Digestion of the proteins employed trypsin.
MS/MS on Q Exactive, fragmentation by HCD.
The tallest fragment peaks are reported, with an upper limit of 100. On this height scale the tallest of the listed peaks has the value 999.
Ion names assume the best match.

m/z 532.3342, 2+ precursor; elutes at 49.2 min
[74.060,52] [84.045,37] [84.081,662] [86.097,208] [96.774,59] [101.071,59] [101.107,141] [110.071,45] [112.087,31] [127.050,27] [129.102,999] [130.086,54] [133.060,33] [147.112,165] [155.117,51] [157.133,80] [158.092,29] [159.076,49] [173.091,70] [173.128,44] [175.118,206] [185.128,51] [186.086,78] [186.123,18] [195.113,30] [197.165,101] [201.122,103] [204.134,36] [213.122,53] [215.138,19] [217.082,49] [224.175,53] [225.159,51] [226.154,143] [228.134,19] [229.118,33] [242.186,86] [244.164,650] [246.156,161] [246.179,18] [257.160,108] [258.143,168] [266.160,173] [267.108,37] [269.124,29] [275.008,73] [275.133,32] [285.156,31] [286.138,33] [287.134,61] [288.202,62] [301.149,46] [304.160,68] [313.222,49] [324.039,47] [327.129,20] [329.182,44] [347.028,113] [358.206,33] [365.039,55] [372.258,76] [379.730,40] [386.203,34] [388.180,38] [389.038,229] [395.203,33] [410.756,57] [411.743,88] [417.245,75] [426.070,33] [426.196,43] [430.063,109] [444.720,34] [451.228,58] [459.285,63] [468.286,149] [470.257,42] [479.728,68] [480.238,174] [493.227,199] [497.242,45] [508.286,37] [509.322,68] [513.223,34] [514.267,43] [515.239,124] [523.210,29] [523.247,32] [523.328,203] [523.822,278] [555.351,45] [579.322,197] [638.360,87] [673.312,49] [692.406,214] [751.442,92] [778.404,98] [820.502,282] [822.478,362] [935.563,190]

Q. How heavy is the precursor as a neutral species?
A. 1062.654 Da, found by subtracting 1.00728 from the m/z and multiplying the difference by 2.

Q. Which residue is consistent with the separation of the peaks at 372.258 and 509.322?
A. That is a gap of 137.064, so it matches histidine (H) (residue mass 137.059).

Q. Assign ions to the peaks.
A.
147.11 → y1 +K
244.16 → y2 +P
372.26 → y3 +K
509.32 → y4 +H
638.36 → y5 +E
751.44 → y6 +L
822.48 → y7 +A
411.74 → y7²⁺
935.56 → y8 +L
468.29 → y8²⁺
242.19 → b2 +KL
313.22 → b3 +A
555.35 → b5 +LE
692.41 → b6 +H
820.50 → b7 +K
410.76 → b7²⁺
459.29 → b8²⁺ +P
129.10 → y1-H2O
130.09 → y1-NH3
226.15 → y2-H2O
224.18 → b2-H2O
225.16 → b2-NH3
101.11 → a1
523.33 → prec-H2O²⁺
523.82 → prec-NH3²⁺
395.20 → int. EHK
451.23 → int. ALEH
508.29 → int. LEHK
84.05 → immonium E-H2O
84.08 → immonium K-NH3
86.10 → immonium L/I
110.07 → immonium H

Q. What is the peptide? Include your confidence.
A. KLALEHKPK
How sure: firm